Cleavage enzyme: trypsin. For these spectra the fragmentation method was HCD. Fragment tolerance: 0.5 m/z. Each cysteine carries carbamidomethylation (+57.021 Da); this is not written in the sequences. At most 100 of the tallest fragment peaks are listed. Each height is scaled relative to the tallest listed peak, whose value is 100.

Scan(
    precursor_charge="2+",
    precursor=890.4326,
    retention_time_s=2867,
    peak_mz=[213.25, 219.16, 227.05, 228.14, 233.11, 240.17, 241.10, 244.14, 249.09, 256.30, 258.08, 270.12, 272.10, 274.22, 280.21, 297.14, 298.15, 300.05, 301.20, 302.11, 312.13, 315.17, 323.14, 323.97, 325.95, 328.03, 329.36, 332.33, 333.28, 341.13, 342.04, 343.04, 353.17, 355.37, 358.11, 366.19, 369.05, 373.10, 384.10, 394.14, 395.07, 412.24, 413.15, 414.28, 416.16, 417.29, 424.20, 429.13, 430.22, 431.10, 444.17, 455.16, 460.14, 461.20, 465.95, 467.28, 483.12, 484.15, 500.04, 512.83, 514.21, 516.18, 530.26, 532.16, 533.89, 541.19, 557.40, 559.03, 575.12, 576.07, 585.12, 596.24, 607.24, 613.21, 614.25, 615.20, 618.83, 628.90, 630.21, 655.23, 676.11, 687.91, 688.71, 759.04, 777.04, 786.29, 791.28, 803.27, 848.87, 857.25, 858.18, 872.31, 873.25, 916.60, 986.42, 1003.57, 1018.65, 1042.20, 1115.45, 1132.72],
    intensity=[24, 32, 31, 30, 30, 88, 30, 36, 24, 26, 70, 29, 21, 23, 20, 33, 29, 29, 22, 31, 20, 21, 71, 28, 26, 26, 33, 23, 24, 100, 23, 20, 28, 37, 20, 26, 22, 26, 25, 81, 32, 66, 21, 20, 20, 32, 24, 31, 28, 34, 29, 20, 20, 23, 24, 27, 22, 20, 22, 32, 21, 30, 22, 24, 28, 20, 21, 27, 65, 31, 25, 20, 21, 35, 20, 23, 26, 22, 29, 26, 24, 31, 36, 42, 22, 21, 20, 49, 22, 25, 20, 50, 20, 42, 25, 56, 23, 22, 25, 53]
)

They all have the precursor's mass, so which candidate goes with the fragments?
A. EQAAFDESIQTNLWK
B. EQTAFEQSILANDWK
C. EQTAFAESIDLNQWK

Candidate C: EQTAFAESIDLNQWK.

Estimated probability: 99%
Annotated peaks:
- y2, 333.28
- y3, 461.20
- y4, 575.12
- y6, 803.27
- y7, 916.60
- y8, 1003.57
- y9, 1132.72
- b2, 258.08
- y2-H2O, 315.17
- b2-H2O, 240.17
- b3-H2O, 341.13
- b4-H2O, 412.24
- b6-H2O, 630.21
- y4 isotope, 576.07